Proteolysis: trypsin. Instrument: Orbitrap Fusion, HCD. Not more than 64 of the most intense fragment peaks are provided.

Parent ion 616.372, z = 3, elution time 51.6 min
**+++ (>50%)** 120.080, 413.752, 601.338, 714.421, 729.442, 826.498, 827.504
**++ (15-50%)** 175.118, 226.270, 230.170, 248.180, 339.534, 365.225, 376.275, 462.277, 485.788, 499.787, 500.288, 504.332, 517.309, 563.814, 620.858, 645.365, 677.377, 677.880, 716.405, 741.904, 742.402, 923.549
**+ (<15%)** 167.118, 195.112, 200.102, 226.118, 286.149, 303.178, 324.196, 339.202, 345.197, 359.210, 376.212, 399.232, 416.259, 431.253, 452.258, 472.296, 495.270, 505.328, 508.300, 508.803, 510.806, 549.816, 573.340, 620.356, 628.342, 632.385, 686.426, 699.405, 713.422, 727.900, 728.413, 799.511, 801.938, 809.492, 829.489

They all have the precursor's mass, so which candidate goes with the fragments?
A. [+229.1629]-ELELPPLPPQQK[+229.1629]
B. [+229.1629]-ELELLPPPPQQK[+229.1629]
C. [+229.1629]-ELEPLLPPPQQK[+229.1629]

The answer is [+229.1629]-ELELLPPPPQQK[+229.1629], option B. Match counts for b and y ions: 11 for A, 15 for B and 12 for C.

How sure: very strong, 99%
Interpreted peaks: {"internal PP-CO": 167.118, "internal PP": 195.112, "internal PQ": 226.118, "intact tag": 230.170, "b(1)+": 359.210, "y(4)++": 365.225, "y(1)+": 376.275, "y(5)++": 413.752, "y(9)+++": 416.259, "y(6)++": 462.277, "b(2)+": 472.296, "y(2)+": 504.332, "y(7)++": 510.806, "a(3)+": 573.340, "b(3)+": 601.338, "y(3)+": 632.385, "a(4)+": 686.426, "b(4)+": 714.421, "y(4)+": 729.442, "a(5)+": 799.511, "b(5)-H2O+": 809.492, "y(5)+": 826.498, "b(5)+": 827.504, "y(6)+": 923.549}